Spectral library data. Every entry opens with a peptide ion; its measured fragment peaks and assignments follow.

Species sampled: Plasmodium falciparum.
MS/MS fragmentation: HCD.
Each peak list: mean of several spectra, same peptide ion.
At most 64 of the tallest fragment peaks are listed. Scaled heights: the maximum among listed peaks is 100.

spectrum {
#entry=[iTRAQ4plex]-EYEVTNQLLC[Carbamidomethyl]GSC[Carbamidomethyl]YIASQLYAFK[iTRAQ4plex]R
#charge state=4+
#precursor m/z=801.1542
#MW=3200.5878
1340.785,16 <y10>
1227.701,52 <y9>
1156.663,35 <y8>
1121.561,13 <b8>
1069.630,11 <y7>
1041.028,29 <y16(2+)>
1008.478,59 <b7>
991.452,10 <b7-NH3>
984.485,56 <y15(2+)>
941.572,17 <y6>
904.471,39 <y14(2+)>
897.445,17
880.419,25 <b6>
875.958,15 <y13(2+)>
862.406,10 <b6-H2O>
832.443,15 <y12(2+)>
828.487,29 <y5>
766.377,35 <b5>
752.428,18 <y11(2+)>
748.365,40 <b5-H2O>
670.897,19 <y10(2+)>
665.422,21 <y4>
665.329,100 <b4>
637.335,8 <a4>
614.354,21 <y9(2+)>
594.385,11 <y3>
578.836,13 <y8(2+)>
566.259,94 <b3>
561.284,10
538.265,9 <a3>
504.743,41
496.231,10
449.227,9
447.316,10 <y2>
440.713,13
437.217,13 <b2>
431.708,12
383.691,12
377.146,8
374.686,18
344.158,9 <internal-TNQ>
327.130,15
324.102,12 <internal-C[Carbamidomethyl]Y>
305.092,29 <internal-C[Carbamidomethyl]GS>
296.107,13 <internal-C[Carbamidomethyl]Y-CO>
291.216,34
287.082,16 <internal-C[Carbamidomethyl]GS-H2O>
274.152,13 <b1>
274.123,9 <internal-LC[Carbamidomethyl]>
243.109,18 <internal-NQ>
228.182,8
228.134,8
226.083,13
218.060,10 <internal-C[Carbamidomethyl]G>
216.098,21 <internal-TN>
199.181,8
198.088,12 <internal-TN-H2O>
175.119,25 <y1>
145.108,15 <intact tag>
136.076,35 <imm. Y>
133.043,22 <imm. C(cam)>
132.077,9
129.103,10
110.072,30
}
Estimated probability: 0.99

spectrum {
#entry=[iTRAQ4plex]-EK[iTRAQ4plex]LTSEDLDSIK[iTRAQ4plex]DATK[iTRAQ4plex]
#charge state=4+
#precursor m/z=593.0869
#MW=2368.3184
906.537,4
855.955,6 <y13(2+)>
850.524,5 <y5>
816.456,4
805.429,16 <y12(2+)>
761.912,4 <y11(2+)>
742.412,17
736.409,5
706.422,6
703.868,4 <b10(2+)>
699.398,7 <y15(3+)>
697.392,16 <y10(2+)>
660.350,50 <b9(2+)>
659.848,5
659.433,5 <b3>
659.344,4
651.349,4 <b9-H2O(2+)>
639.880,33 <y9(2+)>
638.879,4
636.349,24 <b13(3+)>
636.019,5
630.349,4
605.377,5
602.837,11 <b8(2+)>
598.008,12 <b12(3+)>
588.835,35 <prec-NH3(4+)>
588.584,32 <prec-H2O(4+)>
588.344,13 <internal-DSIK[iTRAQ4plex]>
588.082,5
584.084,4
583.337,30 <y8(2+)>
582.331,11
582.080,7
581.833,4
578.328,31 <y4>
546.295,93 <b7(2+)>
545.794,10
545.292,9
537.289,6 <y12(3+)>
525.824,100 <y7(2+)>
525.324,9
524.821,8
516.818,4 <y7-H2O(2+)>
488.781,19 <b6(2+)>
482.308,9 <y6(2+)>
479.775,6 <b6-H2O(2+)>
474.784,7
463.300,35 <y3>
445.289,4 <y3-H2O>
425.765,18 <y5(2+)>
424.261,5 <b5(2+)>
415.255,5 <b5-H2O(2+)>
410.262,6
402.247,8
392.263,11 <y2>
371.739,20 <b4-H2O(2+)>
366.747,10
358.730,5
330.221,6 <b3(2+)>
316.223,11
291.215,17 <y1>
273.678,7 <b2(2+)>
259.681,6
145.109,7 <intact tag>
}
Estimated probability: 0.99